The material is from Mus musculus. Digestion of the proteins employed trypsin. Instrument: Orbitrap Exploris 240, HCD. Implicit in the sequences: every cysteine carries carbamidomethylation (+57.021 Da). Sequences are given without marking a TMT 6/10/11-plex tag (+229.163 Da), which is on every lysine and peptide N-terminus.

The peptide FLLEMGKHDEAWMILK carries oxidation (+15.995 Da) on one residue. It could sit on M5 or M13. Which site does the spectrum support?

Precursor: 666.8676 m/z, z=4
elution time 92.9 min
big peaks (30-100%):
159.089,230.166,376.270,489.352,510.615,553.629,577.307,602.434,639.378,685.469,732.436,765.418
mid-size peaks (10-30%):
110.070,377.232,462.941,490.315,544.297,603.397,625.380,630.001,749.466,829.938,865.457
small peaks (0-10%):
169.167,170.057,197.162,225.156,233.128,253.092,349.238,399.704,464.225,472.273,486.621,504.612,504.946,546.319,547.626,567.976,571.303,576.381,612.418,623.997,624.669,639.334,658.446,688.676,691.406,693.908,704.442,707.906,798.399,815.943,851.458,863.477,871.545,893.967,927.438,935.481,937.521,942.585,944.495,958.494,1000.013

The modified residue is M13: FLLEMGKHDEAWM[+15.9949]ILK. The observation of b9+++ at 510.615, b10+++ at 553.629 and b11+++ at 577.307 is consistent with M13 and inconsistent with M5.

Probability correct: 99%
Marked peaks: 110.070 imm. H, 159.089 imm. W, 230.166 cleaved tag, 349.238 a1, 376.270 y1, 377.232 b1, 472.273 b8+++, 489.352 y2, 490.315 b2, 510.615 b9+++, 546.319 MGK internal, 553.629 b10+++, 577.307 b11+++, 602.434 y3, 603.397 b3, 639.334 b12+++, 639.378 b7++, 685.469 y4-CH4SO, 704.442 a4, 707.906 b8++, 732.436 b4, 749.466 y4, 765.418 b9++, 829.938 b10++, 863.477 b5, 865.457 b11++, 871.545 y5-CH4SO, 942.585 y6-CH4SO, 958.494 b12++